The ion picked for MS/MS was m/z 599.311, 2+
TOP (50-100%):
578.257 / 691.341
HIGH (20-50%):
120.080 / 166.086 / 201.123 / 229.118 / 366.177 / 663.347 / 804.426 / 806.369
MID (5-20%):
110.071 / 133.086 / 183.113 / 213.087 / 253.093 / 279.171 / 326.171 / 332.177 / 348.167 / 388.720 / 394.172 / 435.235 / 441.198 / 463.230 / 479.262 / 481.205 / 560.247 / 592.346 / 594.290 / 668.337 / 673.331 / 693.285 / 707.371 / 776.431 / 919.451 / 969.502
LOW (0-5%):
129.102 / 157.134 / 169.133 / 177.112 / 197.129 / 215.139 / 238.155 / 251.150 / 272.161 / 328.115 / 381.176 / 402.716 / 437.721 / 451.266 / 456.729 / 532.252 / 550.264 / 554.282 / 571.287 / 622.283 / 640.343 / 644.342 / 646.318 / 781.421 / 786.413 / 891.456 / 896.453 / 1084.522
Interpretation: IDPDLHDLLF (0.99)
Monoisotopic mass: 1196.6077 Da
Bonds covered: 9 of 9
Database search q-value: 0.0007
From protein: Conserved regulator of innate immunity protein 3 (cri-3, Q21018)
Protein positions: 185-194
Protein's organism: Caenorhabditis elegans
Measured neutral mass: 1196.607 Da
Stretches of unproven order: none
Annotation: y1 +F = 166.086; y2 +L = 279.171; y5 +HDL = 644.342; y8 +PDL = 969.502; y9 +D = 1084.522; b2 +ID = 229.118; b3 +P = 326.171; b4 +D = 441.198; b5 +L = 554.282; b6 +H = 691.341; b7 +D = 806.369; b8 +L = 919.451; b6-H2O = 673.331; a2 = 201.123; a6 = 663.347; a8 = 891.456; int DP = 213.087; int LH = 251.150; int HD = 253.093; int DPD = 328.115; int DLH = 366.177; int PDLH = 463.230; int LHDL = 479.262; int DLHD = 481.205; int PDLHD = 578.257; H immonium = 110.071; F immonium = 120.080

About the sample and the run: organism=Caenorhabditis elegans. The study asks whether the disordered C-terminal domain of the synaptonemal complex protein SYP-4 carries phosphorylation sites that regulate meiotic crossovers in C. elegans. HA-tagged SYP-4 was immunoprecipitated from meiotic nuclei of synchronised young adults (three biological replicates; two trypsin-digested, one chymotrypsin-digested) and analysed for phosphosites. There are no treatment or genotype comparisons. Proteins were digested with chymotrypsin.